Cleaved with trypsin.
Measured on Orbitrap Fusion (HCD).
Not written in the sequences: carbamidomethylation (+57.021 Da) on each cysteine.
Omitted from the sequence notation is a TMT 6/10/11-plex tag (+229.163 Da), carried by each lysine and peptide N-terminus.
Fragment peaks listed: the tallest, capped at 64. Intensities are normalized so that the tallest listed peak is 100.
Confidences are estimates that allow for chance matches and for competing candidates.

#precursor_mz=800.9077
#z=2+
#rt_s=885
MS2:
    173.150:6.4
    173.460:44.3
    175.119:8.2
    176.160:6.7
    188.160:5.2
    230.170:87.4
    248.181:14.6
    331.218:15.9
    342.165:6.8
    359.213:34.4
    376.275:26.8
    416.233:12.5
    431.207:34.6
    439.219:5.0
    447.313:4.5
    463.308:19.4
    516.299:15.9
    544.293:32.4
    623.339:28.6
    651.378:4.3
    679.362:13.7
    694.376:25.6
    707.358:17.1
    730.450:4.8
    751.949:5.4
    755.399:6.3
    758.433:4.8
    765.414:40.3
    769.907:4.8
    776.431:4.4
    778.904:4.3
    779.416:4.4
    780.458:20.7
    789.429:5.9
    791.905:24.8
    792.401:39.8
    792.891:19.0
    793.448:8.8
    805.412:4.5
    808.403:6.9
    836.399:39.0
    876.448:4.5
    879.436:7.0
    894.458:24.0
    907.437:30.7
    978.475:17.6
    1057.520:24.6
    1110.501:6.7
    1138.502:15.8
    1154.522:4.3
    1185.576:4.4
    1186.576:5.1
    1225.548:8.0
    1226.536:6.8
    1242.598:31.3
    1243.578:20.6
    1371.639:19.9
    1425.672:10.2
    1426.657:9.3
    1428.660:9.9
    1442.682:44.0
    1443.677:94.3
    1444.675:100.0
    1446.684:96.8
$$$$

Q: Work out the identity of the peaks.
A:
y1 +K	376.275
y2 +S	463.308
y3 +C	623.339
y4 +A	694.376
y5 +A	765.414
y6 +E	894.458
y7 +Y	1057.520
y8 +Q	1185.576
y9 +G	1242.598
b1 +E	359.213
b2 +G	416.233
b3 +Q	544.293
b4 +Y	707.358
b5 +E	836.399
b6 +A	907.437
b7 +A	978.475
b8 +C	1138.502
b9 +S	1225.548
y6-H2O	876.448
y6-NH3²⁺	439.219
a1	331.218
a3	516.299
a4	679.362
a5	808.403
a6	879.436
parent-H2O²⁺	791.905
parent-NH3²⁺	792.401
whole tag	230.170
y8 iso1	1186.576

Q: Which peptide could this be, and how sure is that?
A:
1) EGQYEAACSK	near certain